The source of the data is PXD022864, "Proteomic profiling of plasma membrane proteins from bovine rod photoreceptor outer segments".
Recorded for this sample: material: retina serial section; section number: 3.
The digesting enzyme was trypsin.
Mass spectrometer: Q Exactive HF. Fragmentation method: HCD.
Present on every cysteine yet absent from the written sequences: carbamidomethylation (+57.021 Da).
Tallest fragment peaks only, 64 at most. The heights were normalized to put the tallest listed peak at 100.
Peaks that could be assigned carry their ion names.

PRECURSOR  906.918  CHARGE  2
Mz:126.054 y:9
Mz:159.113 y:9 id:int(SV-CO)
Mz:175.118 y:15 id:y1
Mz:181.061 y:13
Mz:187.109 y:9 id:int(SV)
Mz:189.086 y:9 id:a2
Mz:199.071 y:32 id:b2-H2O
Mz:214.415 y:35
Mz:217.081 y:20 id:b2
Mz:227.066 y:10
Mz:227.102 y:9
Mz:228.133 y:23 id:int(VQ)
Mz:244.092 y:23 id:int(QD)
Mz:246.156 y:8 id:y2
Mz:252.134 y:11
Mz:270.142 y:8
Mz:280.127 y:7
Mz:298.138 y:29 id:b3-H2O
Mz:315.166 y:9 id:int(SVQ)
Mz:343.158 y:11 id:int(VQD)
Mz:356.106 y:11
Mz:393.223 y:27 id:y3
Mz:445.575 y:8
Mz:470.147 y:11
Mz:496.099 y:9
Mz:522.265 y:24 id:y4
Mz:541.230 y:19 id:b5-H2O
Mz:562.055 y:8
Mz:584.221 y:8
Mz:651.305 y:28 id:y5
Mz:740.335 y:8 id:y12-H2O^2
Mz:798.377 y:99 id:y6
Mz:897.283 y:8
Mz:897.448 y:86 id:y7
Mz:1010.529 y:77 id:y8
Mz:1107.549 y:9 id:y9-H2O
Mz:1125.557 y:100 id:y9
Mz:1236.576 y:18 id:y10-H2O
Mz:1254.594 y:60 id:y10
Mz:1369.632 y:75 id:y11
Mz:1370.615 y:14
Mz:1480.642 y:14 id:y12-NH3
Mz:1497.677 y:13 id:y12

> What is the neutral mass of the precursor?
Mass (neutral) 1811.821 Da, computed as (m/z − 1.00728) × 2.

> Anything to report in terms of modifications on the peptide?
Affirmative: deamidation on N7.

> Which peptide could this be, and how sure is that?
{"ESVQDEN[+0.9840]LVFEEFAR": 0.99}

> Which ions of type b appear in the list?
b2.

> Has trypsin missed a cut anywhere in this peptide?
No site was missed.

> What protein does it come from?
S-arrestin (Sag, P20443, Mus musculus), residues 367 to 381.